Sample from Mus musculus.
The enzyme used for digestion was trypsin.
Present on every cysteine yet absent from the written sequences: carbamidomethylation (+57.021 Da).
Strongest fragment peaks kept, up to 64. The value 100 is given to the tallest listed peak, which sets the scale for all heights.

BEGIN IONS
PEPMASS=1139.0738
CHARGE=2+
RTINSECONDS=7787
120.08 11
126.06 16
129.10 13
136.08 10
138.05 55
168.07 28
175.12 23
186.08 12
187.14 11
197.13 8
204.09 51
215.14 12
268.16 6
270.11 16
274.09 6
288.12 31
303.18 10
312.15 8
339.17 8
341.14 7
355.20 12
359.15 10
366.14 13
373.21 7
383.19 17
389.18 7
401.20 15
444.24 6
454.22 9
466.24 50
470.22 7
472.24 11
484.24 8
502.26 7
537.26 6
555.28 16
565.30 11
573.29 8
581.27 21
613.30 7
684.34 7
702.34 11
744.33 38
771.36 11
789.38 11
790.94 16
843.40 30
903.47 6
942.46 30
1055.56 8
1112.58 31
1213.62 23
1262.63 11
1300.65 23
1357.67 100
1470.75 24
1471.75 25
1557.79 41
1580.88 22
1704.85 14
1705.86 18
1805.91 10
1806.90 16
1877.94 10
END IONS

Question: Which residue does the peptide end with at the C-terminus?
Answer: Arginine, R.

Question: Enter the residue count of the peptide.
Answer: The peptide has 21 residues.

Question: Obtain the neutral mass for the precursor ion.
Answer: 2276.133 Da, the result of (m/z minus 1.00728) times 2.

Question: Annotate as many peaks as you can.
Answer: {"y1": 175.12, "y2": 303.18, "y3": 466.24, "y4": 581.27, "y5": 744.33, "y6": 843.40, "y7": 942.46, "y8": 1055.56, "y9": 1112.58, "y10": 1213.62, "y11": 1300.65, "y12": 1357.67, "y13": 1470.75, "y14": 1557.79, "y15": 1704.85, "y16": 1805.91, "b3": 288.12, "b4": 401.20, "b5": 472.24, "b6": 573.29, "b3-H2O": 270.11, "b4-H2O": 383.19, "b5-H2O": 454.22, "b6-H2O": 555.28, "b7-H2O": 702.34, "b8-H2O": 789.38, "a4": 373.21, "a5": 444.24, "int(TI-CO)": 187.14, "int(TI-H2O)": 197.13, "int(TI)": 215.14, "Imm-F": 120.08, "Imm-Y": 136.08, "y13 13C": 1471.75, "y15 13C": 1705.86, "y16 13C": 1806.90}

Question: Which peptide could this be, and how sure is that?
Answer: ADTIATFSIGSTGIVVYDYQR [99%]

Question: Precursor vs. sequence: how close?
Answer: The m/z calculates to 1139.0735, so the error is +0.3 ppm.

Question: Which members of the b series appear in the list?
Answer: b3, b4, b5 and b6.

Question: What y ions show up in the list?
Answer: y1, y2, y3, y4, y5, y6, y7, y8, y9, y10, y11, y12, y13, y14, y15 and y16.